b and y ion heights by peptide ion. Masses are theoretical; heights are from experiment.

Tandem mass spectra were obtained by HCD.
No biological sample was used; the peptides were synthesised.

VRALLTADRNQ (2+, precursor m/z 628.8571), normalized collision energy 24
147.076 65 y1
256.177 18 b2
327.214 6 b3
417.220 100 y3
498.801 34 b9++
555.823 18 b10++
579.323 5 y10++
704.332 15 y6
817.416 6 y7
840.494 55 b8
930.500 12 y8
1001.537 25 y9

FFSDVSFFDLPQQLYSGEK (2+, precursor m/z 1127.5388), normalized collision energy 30
295.144 18 b2
420.209 14 y4
497.203 27 b4
583.272 22 y5
596.271 11 b5
683.304 14 b6
696.356 11 y6
1049.526 100 y9
1162.610 26 y10
1277.637 44 y11
1424.706 40 y12
1571.774 24 y13
1658.806 36 y14

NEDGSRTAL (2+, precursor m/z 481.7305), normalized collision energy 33
132.102 26 y1
203.139 3 y2
244.093 10 b2
460.288 4 y4
547.320 16 y5
604.341 37 y6
659.274 2 b6
719.368 100 y7
760.322 2 b7
848.411 8 y8

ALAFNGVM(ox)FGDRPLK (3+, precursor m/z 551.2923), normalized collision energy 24
147.113 1 y1
185.128 31 b2
256.166 9 b3
343.203 1 y6++
357.250 1 y3
403.234 1 b4
416.737 1 y7++
490.255 3 y8++
513.351 2 y4
517.277 1 b5
539.789 1 y9++
568.300 8 y10++
574.298 1 b6
625.322 21 y11++
628.378 1 y5
673.367 1 b7
685.399 1 y6
698.856 32 y12++
734.374 100 y13++
790.916 2 y14++
820.402 1 b8
832.468 1 y7
979.503 2 y8
1078.571 1 y9
1135.593 1 y10
1249.636 1 y11

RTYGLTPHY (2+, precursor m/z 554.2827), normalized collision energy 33
182.081 25 y1
258.156 5 b2
319.140 100 y2
346.690 22 b6++
395.216 6 b7++
416.193 54 y3
421.219 8 b3
463.746 16 b8++
478.241 81 b4
517.241 3 y4

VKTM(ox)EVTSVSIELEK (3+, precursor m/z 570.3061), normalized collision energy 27
147.113 6 y1
228.171 2 b2
276.155 4 y2
303.152 1 b5++
316.187 1 y5++
352.686 5 b6++
359.703 2 y6++
389.239 6 y3
403.210 7 b7++
409.237 2 y7++
446.726 1 b8++
476.254 2 b4
518.282 18 y4
539.776 2 b10++
605.296 12 b5
631.366 21 y5
704.365 12 b6
718.398 100 y6
805.412 8 b7
805.421 8 y14++
817.467 15 y7
892.444 16 b8
904.499 25 y8
991.513 4 b9
1005.546 11 y9

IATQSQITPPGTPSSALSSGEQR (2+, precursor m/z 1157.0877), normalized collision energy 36
175.119 8 y1
185.128 12 b2
286.176 6 b3
303.178 17 y2
414.235 5 b4
489.242 5 y4
501.267 6 b5
576.274 9 y5
629.325 11 b6
663.306 14 y6
687.336 5 y14++
735.863 22 y15++
776.390 6 y7
847.427 5 y8
934.459 6 y9
1021.491 3 y10
1100.546 4 y22++
1118.544 46 y11
1219.591 3 y12
1276.613 16 y13
1373.666 20 y14
1470.718 100 y15
1571.766 27 y16
1684.850 7 y17